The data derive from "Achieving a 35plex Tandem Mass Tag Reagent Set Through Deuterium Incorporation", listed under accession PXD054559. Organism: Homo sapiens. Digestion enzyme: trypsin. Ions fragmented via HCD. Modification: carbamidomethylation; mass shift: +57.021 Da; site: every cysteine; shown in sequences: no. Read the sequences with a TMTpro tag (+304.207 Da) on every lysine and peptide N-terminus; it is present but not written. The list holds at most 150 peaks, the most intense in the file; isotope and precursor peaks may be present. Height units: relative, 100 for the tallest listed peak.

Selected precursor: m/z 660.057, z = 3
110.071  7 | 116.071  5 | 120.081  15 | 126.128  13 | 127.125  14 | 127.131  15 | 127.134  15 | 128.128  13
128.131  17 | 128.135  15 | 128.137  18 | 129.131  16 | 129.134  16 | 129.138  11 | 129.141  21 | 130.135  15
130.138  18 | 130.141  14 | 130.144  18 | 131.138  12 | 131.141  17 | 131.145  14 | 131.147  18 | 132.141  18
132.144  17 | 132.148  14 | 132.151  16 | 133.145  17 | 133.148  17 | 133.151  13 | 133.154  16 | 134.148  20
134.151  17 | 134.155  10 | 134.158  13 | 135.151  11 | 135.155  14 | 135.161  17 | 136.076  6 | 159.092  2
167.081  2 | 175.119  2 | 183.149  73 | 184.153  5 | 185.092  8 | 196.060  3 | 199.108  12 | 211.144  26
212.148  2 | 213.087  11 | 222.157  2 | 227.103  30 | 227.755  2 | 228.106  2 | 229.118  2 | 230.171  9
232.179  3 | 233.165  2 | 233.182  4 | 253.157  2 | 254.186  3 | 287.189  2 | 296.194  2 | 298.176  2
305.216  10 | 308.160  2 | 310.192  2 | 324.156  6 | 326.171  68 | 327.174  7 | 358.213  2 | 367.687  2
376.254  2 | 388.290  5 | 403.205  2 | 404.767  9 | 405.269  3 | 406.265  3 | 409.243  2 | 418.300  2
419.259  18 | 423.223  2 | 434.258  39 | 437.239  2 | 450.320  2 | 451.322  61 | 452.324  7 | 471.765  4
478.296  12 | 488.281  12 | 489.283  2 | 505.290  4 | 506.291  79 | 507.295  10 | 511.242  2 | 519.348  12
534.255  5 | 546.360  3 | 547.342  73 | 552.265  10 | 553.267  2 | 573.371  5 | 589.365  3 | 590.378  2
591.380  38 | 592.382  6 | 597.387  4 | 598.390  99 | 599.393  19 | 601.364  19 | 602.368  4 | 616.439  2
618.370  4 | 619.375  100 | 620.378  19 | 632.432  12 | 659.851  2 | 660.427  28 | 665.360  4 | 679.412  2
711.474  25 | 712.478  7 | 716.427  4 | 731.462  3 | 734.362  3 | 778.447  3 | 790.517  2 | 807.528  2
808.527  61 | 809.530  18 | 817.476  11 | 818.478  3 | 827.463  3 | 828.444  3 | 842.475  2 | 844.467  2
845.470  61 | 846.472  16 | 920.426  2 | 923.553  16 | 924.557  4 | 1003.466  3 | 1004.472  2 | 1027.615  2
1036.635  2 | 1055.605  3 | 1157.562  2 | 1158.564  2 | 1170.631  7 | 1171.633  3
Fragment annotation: 451.322 y_1; 598.390 y_2; 711.474 y_3; 808.527 y_4; 404.767 y_4++; 923.553 y_5; 1036.635 y_6; 419.259 b_1; 506.291 b_2; 619.375 b_3; 716.427 b_4; 845.470 b_5; 1055.605 b_7; 1170.631 b_8; 790.517 y_4-H2O; 488.281 b_2-H2O; 601.364 b_3-H2O; 827.463 b_5-H2O; 828.444 b_5-NH3; 478.296 a_2; 591.380 a_3; 817.476 a_5; 1027.615 a_7; 183.149 int. IP-CO; 185.092 int. DP-CO; 199.108 int. PE-CO; 211.144 int. IP; 213.087 int. DP; 227.103 int. PE; 229.118 int. ID; 298.176 int. SIP; 324.156 int. PEP; 326.171 int. PID; 358.213 int. PLF; 423.223 int. PIDP; 437.239 int. IPEP; 552.265 int. PEPID; 120.081 imm. F; 305.216 tag ion; 126.128 reporter; 127.125 reporter; 127.131 reporter; 127.134 reporter; 128.128 reporter; 128.131 reporter; 128.135 reporter; 128.137 reporter; 129.131 reporter; 129.134 reporter; 129.138 reporter; 129.141 reporter; 130.135 reporter; 130.138 reporter; 130.141 reporter; 130.144 reporter; 131.138 reporter; 131.141 reporter; 131.145 reporter; 131.147 reporter; 132.141 reporter; 132.144 reporter; 132.148 reporter; 132.151 reporter; 133.145 reporter; 133.148 reporter; 133.151 reporter; 133.154 reporter; 134.148 reporter; 134.151 reporter; 134.155 reporter; 134.158 reporter; 135.151 reporter; 135.155 reporter; 135.161 reporter; 184.153 int. IP-CO M+1; 212.148 int. IP M+1; 228.106 int. PE M+1; 327.174 int. PID M+1; 405.269 y_4++ M+1; 452.324 y_1 M+1; 489.283 b_2-H2O M+1; 507.295 b_2 M+1; 553.267 int. PEPID M+1; 592.382 a_3 M+1; 599.393 y_2 M+1; 602.368 b_3-H2O M+1; 620.378 b_3 M+1; 712.478 y_3 M+1; 809.530 y_4 M+1; 818.478 a_5 M+1; 846.472 b_5 M+1; 924.557 y_5 M+1; 1171.633 b_8 M+1
Call: NSIPEPIDPLFK (almost certain, 99%)
Elemental formula: C80[13C]14H150N16[15N]4O25; Monoisotopic mass: 1977.1432 Da; Bonds covered: 11 of 11